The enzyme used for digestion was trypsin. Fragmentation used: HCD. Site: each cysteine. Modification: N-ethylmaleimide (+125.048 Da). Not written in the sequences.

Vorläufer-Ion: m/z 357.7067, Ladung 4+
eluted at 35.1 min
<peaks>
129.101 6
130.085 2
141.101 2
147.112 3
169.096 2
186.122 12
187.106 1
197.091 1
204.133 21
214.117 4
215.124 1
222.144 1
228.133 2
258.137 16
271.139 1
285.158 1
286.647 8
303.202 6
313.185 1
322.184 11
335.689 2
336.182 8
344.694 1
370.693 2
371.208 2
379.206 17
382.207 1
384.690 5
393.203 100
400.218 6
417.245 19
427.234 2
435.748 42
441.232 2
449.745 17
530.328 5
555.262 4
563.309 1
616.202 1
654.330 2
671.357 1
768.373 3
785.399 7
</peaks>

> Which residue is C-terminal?
K (lysine).

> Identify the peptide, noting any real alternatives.
RRSDGVNIINVGK [99%]

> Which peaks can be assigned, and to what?
393.20 is b7++ | 204.13 is y2 | 417.25 is y4 | 449.75 is b8++ | 258.14 is b4++ | 186.12 is y2-H2O | 286.65 is b5++ | 336.18 is b6++ | 785.40 is b7 | 303.20 is y3 | 129.10 is y1-H2O | 400.22 is y4-NH3 | 530.33 is y5 | 384.69 is b7-NH3++ | 214.12 is internal VN | 555.26 is b5-NH3 | 147.11 is y1 | 768.37 is b7-NH3 | 654.33 is b6-NH3 | 228.13 is internal NI | 130.09 is y1-NH3 | 441.23 is b8-NH3++ | 671.36 is b6 | 187.11 is y2-NH3 | 563.31 is b10++ | 271.14 is internal GVN

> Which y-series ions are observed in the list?
y1, y2, y3, y4 and y5.

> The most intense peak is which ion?
The ion observed at m/z 393.203 is b7++. It represents the first 7 residues (RRSDGVN), charge 2+.

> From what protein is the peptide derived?
Small ribosomal subunit protein uS2 (FGENESH: predicted gene_3.346, A0A061AVR2, Rhodotorula toruloides), residues 43 to 55.